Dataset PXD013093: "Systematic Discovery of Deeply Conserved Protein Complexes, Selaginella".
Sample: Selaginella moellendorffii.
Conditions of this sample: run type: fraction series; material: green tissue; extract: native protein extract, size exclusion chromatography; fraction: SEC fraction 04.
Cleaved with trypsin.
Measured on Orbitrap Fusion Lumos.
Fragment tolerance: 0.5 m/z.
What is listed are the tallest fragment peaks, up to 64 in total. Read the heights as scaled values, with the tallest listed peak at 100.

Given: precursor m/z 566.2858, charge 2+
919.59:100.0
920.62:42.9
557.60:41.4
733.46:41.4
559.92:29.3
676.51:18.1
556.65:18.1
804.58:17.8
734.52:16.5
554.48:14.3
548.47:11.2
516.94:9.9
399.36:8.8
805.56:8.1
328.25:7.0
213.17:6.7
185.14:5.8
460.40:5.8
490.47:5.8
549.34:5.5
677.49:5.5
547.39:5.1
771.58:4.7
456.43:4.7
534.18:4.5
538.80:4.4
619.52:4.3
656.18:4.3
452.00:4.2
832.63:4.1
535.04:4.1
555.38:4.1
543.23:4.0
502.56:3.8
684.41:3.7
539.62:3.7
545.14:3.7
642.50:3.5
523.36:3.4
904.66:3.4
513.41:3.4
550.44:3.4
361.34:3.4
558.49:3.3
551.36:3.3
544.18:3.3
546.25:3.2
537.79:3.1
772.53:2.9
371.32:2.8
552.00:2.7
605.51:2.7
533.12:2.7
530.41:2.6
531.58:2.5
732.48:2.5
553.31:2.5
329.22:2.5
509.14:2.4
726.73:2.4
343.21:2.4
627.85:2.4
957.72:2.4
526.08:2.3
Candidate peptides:
1) VIDAGGEESVR - 99%
Elemental formula: C46H78N14O19
Theoretical neutral mass: 1130.5568 Da
Mass error: +0.2 ppm
Bonds covered: 9 of 10
Order not fixed by the main ion series: S9-V10
Interpreted peaks: 919.59 = y9, 920.62 = y9 13C, 557.60 = p-H2O 2+, 733.46 = y7, 676.51 = y6, 804.58 = y8, 734.52 = y7 13C, 516.94 = y10 2+, 399.36 = b4, 805.56 = y8 13C, 328.25 = b3, 460.40 = y9 2+, 490.47 = y4, 677.49 = y6 13C, 771.58 = b8, 456.43 = b5, 619.52 = y5, 642.50 = b7, 513.41 = b6, 361.34 = y3, 772.53 = b8 13C, 371.32 = a4, 957.72 = b10